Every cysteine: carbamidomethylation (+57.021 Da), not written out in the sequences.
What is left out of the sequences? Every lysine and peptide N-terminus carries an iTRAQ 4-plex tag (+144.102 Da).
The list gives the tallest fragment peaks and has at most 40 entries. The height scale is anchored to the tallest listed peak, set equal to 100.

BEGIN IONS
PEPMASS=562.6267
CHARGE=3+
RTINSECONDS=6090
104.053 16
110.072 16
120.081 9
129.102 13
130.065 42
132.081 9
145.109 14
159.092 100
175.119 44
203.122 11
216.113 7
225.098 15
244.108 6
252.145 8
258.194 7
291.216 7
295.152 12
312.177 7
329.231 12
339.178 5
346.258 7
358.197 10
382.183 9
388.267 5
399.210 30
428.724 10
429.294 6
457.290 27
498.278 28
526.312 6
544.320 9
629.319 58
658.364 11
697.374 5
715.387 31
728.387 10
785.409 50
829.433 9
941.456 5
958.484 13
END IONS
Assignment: LAQSNGWGVMVSHR
ID confidence: 99%
Runners-up: -
Molecular formula: C70[13C]3H116N23[15N]O20S
Mass error: -0.4 ppm
Cleavages seen: 13 of 13
Neutral mass: 1684.858 Da
Order not shown by the fragments: none
Assigned peaks:
imm M 104.05
imm H 110.07
intact tag 145.11
imm W 159.09
y1 175.12
int GW-CO 216.11
int SH 225.10
int GW 244.11
b1 258.19
y2-NH3 295.15
y2 312.18
b2 329.23
y3-NH3 382.18
y3 399.21
a3 429.29
b3 457.29
y4 498.28
b4-H2O 526.31
b4 544.32
y5 629.32
b5 658.36
b6-H2O 697.37
b6 715.39
y6 728.39
y7 785.41
b8-NH3 941.46
b8 958.48

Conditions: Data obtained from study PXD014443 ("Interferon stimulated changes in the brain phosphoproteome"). organism=Mus musculus. Experimental condition: material: primary astrocytes; extract: singly phosphorylated peptides; fraction: 2. Digestion was done with trypsin. Instrument: Q Exactive.